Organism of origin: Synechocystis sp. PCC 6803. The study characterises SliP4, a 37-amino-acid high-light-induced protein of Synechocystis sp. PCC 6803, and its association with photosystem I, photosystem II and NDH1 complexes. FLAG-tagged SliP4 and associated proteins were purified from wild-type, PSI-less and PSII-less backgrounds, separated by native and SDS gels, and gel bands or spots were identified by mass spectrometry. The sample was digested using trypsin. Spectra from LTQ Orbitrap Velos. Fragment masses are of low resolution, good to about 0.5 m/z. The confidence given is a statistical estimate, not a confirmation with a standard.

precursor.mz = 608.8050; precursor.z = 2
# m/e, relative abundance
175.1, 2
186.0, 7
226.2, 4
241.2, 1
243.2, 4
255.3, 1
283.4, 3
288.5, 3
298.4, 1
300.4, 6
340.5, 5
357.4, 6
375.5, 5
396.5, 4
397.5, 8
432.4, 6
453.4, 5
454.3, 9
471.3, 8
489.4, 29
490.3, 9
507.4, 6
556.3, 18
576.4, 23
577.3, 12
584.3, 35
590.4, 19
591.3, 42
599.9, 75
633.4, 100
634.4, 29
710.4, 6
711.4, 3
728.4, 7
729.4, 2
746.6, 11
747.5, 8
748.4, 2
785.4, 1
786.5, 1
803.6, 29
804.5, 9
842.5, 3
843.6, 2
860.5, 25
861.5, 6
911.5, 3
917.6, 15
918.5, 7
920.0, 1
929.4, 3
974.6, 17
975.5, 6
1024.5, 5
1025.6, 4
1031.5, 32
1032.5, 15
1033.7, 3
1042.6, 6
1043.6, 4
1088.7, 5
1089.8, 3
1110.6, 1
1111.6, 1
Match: ELGNGLQSWGR
Estimated confidence: more likely than not, 75%
Precursor neutral mass: 1215.595 Da
Fragment ions: 175.1 is y1 | 226.2 is b2-NH3 | 243.2 is b2 | 453.4 is b5-H2O | 454.3 is b5-NH3 | 471.3 is b5 | 584.3 is b6 | 599.9 is prec-H2O^2+ | 633.4 is y5 | 634.4 is y5 M+1 | 728.4 is y6-H2O | 746.6 is y6 | 803.6 is y7 | 804.5 is y7 M+1 | 917.6 is y8 | 918.5 is y8 M+1 | 974.6 is y9 | 975.5 is y9 M+1 | 1024.5 is b10-H2O | 1042.6 is b10 | 1043.6 is b10 M+1